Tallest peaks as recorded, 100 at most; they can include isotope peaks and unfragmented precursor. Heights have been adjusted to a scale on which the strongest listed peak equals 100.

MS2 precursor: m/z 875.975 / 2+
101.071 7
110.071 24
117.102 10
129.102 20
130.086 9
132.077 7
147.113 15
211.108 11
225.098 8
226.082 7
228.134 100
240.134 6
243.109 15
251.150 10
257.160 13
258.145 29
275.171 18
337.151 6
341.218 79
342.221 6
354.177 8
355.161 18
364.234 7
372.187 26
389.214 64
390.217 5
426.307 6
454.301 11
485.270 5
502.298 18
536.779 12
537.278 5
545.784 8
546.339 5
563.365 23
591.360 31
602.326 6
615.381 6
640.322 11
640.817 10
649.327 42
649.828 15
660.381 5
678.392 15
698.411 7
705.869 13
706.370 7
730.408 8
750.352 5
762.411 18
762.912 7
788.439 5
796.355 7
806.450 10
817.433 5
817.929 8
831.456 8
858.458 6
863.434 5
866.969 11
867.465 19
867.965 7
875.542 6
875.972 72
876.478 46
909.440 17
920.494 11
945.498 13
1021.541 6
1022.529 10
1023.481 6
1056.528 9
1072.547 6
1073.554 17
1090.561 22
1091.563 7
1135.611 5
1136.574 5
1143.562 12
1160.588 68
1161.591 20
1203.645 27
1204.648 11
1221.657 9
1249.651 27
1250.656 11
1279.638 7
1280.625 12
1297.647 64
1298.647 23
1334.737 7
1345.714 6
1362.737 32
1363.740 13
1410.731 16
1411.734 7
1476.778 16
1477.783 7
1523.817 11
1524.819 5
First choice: VQLLHSQNTS[Formyl]LINQK (prob. 90%)
Theoretical neutral mass: 1749.9373 Da
Share of listed intensity explained: 84%
Bonds covered: 13 of 14
Order not shown by the fragments: V1-Q2
Ions assigned:
m/z 101.07: immonium Q
m/z 110.07: immonium H
m/z 129.10: y1-H2O
m/z 130.09: y1-NH3
m/z 147.11: y1
m/z 211.11: b2-NH3
m/z 225.10: int. HS
m/z 228.13: b2
m/z 243.11: int. QN
m/z 251.15: int. LH
m/z 257.16: y2-H2O
m/z 258.15: y2-NH3
m/z 275.17: y2
m/z 341.22: b3
m/z 342.22: b3 M+1
m/z 364.23: int. LLH
m/z 372.19: y3-NH3
m/z 389.21: y3
m/z 390.22: y3 M+1
m/z 426.31: a4
m/z 454.30: b4
m/z 485.27: y4-NH3
m/z 502.30: y4
m/z 563.37: a5
m/z 591.36: b5
m/z 615.38: y5
m/z 640.32: y11-H2O++
m/z 649.33: y11++
m/z 649.83: y11++ M+1
m/z 660.38: b6-H2O
m/z 678.39: b6
m/z 705.87: y12++
m/z 706.37: y12++ M+1
m/z 730.41: y6
m/z 762.41: y13++
m/z 762.91: y13++ M+1
m/z 788.44: b7-H2O
m/z 806.45: b7
m/z 817.43: y14-H2O++
m/z 817.93: y14-NH3++
m/z 831.46: y7
m/z 866.97: p-H2O++
m/z 867.47: p-NH3++
m/z 867.97: p-NH3++ M+1
m/z 875.97: p++
m/z 876.48: p++ M+1
m/z 920.49: b8
m/z 945.50: y8
m/z 1021.54: b9
m/z 1056.53: y9-NH3
m/z 1073.55: y9
m/z 1136.57: b10
m/z 1143.56: y10-NH3
m/z 1160.59: y10
m/z 1161.59: y10 M+1
m/z 1221.66: a11
m/z 1249.65: b11
m/z 1250.66: b11 M+1
m/z 1279.64: y11-H2O
m/z 1280.63: y11-NH3
m/z 1297.65: y11
m/z 1298.65: y11 M+1
m/z 1334.74: a12
m/z 1345.71: b12-NH3
m/z 1362.74: b12
m/z 1363.74: b12 M+1
m/z 1410.73: y12
m/z 1411.73: y12 M+1
m/z 1476.78: b13
m/z 1477.78: b13 M+1
m/z 1523.82: y13
m/z 1524.82: y13 M+1

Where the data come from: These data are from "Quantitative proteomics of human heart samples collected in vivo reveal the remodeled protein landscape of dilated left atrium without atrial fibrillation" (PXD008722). The origin of the sample is Homo sapiens. Recorded for this sample: material: right atrium biopsy; clinical group: mitral valve regurgitation; fraction: 4. The peptides result from digestion with trypsin. Note that the data were acquired on Q Exactive with HCD fragmentation.